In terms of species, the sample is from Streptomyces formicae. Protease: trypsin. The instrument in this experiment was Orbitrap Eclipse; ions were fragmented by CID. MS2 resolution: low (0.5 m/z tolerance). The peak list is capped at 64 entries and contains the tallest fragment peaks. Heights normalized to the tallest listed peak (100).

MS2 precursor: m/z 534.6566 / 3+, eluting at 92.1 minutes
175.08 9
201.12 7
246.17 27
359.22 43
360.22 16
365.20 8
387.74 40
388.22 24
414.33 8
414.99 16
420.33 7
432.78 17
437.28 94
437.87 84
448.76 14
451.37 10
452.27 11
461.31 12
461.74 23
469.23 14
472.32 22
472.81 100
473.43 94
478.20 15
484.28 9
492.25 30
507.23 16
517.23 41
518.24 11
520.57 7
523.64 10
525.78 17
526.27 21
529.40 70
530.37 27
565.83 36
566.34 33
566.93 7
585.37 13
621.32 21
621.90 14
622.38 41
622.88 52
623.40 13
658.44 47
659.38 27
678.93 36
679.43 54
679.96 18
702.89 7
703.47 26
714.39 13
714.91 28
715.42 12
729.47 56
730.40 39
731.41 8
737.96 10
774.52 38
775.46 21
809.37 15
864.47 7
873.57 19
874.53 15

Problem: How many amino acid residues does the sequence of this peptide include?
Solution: Residue count: 13.

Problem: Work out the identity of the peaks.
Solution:
175.08,y1 +R
246.17,y2 +A
359.22,y3 +I
472.32,y4 +L
529.40,y5 +G
658.44,y6 +E
729.47,y7 +A
365.20,y7(2+)
414.99,y8(2+) +V
703.47,b4
774.52,b5 +A
873.57,b6 +V
437.28,b6(2+)
472.81,b7(2+) +A
565.83,b9(2+) +EG
622.38,b10(2+) +L
678.93,b11(2+) +I
714.39,b12(2+) +A
530.37,y5 iso1
775.46,b5 iso1

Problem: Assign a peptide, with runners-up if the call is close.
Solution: (tmtpro)-VIADAVAEGLIAR, 99%